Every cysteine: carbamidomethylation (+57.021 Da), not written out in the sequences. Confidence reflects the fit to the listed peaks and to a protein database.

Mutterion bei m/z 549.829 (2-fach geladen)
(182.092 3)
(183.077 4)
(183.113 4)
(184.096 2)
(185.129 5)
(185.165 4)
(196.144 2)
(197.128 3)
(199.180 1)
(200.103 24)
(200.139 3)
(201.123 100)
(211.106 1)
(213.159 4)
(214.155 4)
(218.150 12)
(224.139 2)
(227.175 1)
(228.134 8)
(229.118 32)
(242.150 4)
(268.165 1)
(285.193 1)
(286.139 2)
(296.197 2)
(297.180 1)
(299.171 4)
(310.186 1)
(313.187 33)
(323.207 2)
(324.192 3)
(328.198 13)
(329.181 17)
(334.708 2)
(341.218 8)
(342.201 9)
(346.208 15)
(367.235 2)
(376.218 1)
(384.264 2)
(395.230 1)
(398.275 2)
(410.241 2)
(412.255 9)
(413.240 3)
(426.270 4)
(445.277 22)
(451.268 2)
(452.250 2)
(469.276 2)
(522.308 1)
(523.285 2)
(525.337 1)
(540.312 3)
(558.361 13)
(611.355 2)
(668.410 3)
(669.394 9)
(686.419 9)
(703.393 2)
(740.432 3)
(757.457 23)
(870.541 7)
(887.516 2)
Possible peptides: {"DIIAQIVQAK": "99%"}
Elemental formula: C49H87N13O15
Protein: Putative 60S ribosomal protein L5 (LMXM_34_1880, E9B665)
Organism: Leishmania mexicana
What each peak is:
- 185.129: internal-IA
- 185.165: internal-IV-28
- 199.180: internal-II-28
- 200.103: internal-AQ
- 200.139: y2-18
- 201.123: a2
- 211.106: b2-18
- 213.159: internal-IV
- 214.155: internal-QI-28
- 218.150: y2
- 227.175: internal-II
- 228.134: internal-VQ
- 229.118: b2
- 242.150: internal-QI
- 299.171: internal-VQA
- 313.187: internal-IAQ
- 324.192: b3-18
- 328.198: y3-18
- 329.181: y3-17
- 341.218: internal-QIV
- 342.201: b3
- 346.208: y3
- 395.230: b4-18
- 412.255: internal-AQIV
- 413.240: b4
- 426.270: internal-IIAQ
- 445.277: y4
- 469.276: internal-QIVQ
- 523.285: b5-18
- 558.361: y5
- 669.394: y6-17
- 686.419: y6
- 740.432: y7-17
- 757.457: y7
- 870.541: y8

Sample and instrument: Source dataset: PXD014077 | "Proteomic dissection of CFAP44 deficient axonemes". The analysed material came from Leishmania mexicana MHOM/GT/2001/U1103. Conditions of this sample: strain: MHOM/GT/2001/U1103 Cas9 T7; material: flagellar skeletons (axonemes) of promastigotes; genotype: parental (Cas9 T7); extract: detergent- and salt-insoluble flagellar skeleton fraction. Digested with trypsin. Fragmentation by HCD; spectra measured on Q Exactive.